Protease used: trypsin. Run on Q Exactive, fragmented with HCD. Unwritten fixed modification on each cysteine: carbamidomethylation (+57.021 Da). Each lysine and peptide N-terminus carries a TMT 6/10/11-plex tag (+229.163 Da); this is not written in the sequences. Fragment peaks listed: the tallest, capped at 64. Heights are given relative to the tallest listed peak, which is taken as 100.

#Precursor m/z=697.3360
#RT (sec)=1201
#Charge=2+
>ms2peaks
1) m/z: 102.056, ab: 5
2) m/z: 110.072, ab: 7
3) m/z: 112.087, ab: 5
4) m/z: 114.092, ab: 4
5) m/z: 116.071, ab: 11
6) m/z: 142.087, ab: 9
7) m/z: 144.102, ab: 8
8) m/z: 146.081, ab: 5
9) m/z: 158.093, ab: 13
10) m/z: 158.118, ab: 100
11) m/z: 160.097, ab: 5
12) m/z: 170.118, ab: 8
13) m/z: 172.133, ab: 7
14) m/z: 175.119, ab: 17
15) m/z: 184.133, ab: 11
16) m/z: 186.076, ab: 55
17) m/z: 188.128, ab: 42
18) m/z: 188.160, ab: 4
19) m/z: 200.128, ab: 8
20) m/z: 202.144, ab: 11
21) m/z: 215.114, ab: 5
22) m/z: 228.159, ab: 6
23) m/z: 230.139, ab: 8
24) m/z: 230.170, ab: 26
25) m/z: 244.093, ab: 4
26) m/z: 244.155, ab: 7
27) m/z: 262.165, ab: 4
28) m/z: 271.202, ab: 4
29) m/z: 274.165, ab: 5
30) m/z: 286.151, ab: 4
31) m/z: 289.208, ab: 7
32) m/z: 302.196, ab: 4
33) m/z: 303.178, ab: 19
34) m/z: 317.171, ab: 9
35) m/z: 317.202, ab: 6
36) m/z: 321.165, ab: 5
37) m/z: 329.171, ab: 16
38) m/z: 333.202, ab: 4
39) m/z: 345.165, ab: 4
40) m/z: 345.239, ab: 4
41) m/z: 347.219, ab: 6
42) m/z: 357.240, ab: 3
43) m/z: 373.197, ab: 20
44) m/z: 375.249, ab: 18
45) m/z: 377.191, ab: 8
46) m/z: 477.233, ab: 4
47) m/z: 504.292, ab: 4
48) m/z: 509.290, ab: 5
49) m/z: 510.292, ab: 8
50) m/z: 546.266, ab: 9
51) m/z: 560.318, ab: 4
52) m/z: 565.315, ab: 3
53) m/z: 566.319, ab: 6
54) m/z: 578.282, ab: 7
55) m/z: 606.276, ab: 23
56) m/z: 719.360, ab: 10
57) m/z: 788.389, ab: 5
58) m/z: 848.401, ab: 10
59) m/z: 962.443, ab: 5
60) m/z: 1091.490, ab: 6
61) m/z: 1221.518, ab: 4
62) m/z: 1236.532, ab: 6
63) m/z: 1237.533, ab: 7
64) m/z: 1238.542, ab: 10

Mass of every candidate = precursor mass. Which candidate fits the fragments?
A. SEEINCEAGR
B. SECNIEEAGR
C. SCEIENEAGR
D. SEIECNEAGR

Result: C, SCEIENEAGR.

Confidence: secure
Identified fragments:
mz,ion
102.056,immonium E
112.087,immonium R-NH3
158.093,y1-NH3
175.119,y1
215.114,y2-NH3
230.170,whole tag
286.151,y3-NH3
289.208,a1
303.178,y3
317.202,b1
477.233,b2
546.266,y5
578.282,a3
606.276,b3
719.360,b4
788.389,y7
848.401,b5
962.443,b6
1091.490,b7